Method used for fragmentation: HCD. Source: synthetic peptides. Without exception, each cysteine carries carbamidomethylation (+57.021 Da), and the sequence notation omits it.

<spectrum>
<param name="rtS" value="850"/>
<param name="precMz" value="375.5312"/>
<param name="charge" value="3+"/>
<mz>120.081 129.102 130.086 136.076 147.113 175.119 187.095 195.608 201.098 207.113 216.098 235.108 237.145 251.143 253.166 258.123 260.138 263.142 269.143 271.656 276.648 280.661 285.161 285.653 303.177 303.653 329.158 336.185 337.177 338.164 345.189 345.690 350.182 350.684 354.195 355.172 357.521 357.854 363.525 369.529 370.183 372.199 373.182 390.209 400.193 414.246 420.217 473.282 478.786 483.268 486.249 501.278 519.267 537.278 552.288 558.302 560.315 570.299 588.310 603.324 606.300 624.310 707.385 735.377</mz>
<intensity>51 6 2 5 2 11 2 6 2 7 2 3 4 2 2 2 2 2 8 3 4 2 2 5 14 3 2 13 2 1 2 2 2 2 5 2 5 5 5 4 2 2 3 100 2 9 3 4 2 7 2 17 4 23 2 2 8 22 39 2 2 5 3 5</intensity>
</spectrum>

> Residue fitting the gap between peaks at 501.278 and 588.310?
Observed 87.032, residue mass 87.032, matched to serine (S).

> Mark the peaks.
| m/z | ion |
|---|---|
| 120.081 | F immonium |
| 175.119 | y1 |
| 187.095 | y3-NH3++ |
| 195.608 | y3++ |
| 207.113 | int. SF-CO |
| 216.098 | int. SQ |
| 235.108 | int. SF |
| 251.143 | b5++ |
| 253.166 | b2-NH3 |
| 260.138 | y4-H2O++ |
| 269.143 | y4++ |
| 285.653 | b6-H2O++ |
| 303.177 | y2 |
| 303.653 | y5-H2O++ |
| 369.529 | precursor-H2O+++ |
| 372.199 | y3-H2O |
| 373.182 | y3-NH3 |
| 390.209 | y3 |
| 414.246 | b4 |
| 473.282 | a5 |
| 483.268 | b5-H2O |
| 501.278 | b5 |
| 519.267 | y4-H2O |
| 537.278 | y4 |
| 560.315 | a6 |
| 570.299 | b6-H2O |
| 588.310 | b6 |
| 606.300 | y5-H2O |
| 624.310 | y5 |
| 707.385 | a7 |
| 735.377 | b7 |

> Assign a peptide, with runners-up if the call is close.
LRSGSSFSQR
Estimated probability: 0.99

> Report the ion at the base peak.
m/z 390.209 is labelled y3, which refers to the last 3 residues (SQR), charge 1+.

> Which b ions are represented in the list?
b4, b5, b6 and b7.

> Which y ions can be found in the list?
y1, y2, y3, y4 and y5.

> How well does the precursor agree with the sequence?
Compared with the calculated m/z (375.5317), the error amounts to -1.5 ppm.